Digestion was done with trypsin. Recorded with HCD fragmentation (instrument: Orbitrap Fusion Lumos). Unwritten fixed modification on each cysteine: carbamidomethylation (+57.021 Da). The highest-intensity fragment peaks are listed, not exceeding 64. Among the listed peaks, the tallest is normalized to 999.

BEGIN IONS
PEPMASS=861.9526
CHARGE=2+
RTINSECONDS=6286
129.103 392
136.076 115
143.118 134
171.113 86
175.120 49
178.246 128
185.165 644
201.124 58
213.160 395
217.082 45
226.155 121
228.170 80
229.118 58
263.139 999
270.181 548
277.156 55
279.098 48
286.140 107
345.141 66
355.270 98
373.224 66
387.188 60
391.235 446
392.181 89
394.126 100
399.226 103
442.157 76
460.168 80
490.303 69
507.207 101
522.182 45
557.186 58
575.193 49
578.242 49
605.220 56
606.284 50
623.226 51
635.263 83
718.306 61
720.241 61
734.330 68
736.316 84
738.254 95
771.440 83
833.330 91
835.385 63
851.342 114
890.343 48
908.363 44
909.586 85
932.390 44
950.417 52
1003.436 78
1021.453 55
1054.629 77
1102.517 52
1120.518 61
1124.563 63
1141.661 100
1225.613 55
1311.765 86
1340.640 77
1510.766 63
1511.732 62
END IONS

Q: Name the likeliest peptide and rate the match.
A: VLGLDTGADDYLVKPF (0.99)

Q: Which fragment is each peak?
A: 263.139 -> y2, 391.235 -> y3, 490.303 -> y4, 1124.563 -> y10, 1225.613 -> y11, 1340.640 -> y12, 213.160 -> b2, 270.181 -> b3, 1120.518 -> b11, 373.224 -> y3-H2O, 185.165 -> a2, 143.118 -> internal LG-CO, 171.113 -> internal LG, 201.124 -> internal LD-CO, 217.082 -> internal DT, 226.155 -> internal KP, 228.170 -> internal VK, 229.118 -> internal LD, 277.156 -> internal YL, 279.098 -> internal DY, 286.140 -> internal GLD, 345.141 -> internal DTGA, 387.188 -> internal GLDT, 392.181 -> internal DYL, 394.126 -> internal DDY, 399.226 -> internal LGLD, 507.207 -> internal DDYL, 136.076 -> Imm-Y

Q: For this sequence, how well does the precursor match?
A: The calculated value is m/z 861.9511, and the resulting error is +1.8 ppm.

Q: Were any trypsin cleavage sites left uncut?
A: It has none.

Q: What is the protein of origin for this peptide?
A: Stage 0 sporulation protein A homolog (Moth_1131, Q2RJE4), residues 88 to 103 (shared; other genes: 1).